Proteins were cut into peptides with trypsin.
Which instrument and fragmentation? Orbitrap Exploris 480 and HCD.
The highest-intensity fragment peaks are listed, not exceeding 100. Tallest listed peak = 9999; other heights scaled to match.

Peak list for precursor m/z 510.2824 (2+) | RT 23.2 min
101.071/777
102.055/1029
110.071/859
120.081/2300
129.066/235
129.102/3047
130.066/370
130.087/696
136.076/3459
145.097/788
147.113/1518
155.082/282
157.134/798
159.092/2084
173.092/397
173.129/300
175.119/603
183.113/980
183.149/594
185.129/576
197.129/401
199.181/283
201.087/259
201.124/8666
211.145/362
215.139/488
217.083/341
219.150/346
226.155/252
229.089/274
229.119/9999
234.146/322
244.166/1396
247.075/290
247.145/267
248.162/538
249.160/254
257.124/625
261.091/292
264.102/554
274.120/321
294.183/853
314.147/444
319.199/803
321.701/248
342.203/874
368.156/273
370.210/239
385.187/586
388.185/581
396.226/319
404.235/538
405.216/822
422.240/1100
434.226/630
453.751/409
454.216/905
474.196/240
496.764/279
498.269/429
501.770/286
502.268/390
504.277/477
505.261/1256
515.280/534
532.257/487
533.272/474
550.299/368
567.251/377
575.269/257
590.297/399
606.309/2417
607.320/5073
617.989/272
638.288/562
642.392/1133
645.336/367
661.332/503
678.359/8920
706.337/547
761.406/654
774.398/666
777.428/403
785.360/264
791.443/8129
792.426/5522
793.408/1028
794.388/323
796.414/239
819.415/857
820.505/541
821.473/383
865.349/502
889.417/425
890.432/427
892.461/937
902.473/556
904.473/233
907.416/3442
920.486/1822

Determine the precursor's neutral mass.
Multiplying (m/z − 1.00728) by 2 gives a neutral mass of 1018.550 Da.

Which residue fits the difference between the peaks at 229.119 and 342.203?
Taking the difference yields 113.084, in agreement with leucine or isoleucine (L/I), residue mass 113.084.

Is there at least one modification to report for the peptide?
None.

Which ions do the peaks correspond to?
147.113 y1 +K, 294.183 y2 +F, 422.240 y3 +Q, 550.299 y4 +Q, 607.320 y5 +G, 678.359 y6 +A, 791.443 y7 +I, 396.226 y7^2, 920.486 y8 +E, 229.119 b2 +VE, 342.203 b3 +I, 129.102 y1-H2O, 130.087 y1-NH3, 405.216 y3-NH3, 533.272 y4-NH3, 590.297 y5-NH3, 661.332 y6-NH3, 902.473 y8-H2O, 201.124 a2, 501.770 precursor-NH3^2, 129.066 internal AG, 157.134 internal IA-CO, 185.129 internal IA, 257.124 internal QQ, 314.147 internal GQQ, 370.210 internal IAGQ, 101.071 imm(Q), 102.055 imm(E), 120.081 imm(F)

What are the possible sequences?
VEIAGQQFK (confident)

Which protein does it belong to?
Large ribosomal subunit protein bL21 (rplU, F0RE87, Cellulophaga lytica), residues 5 to 13.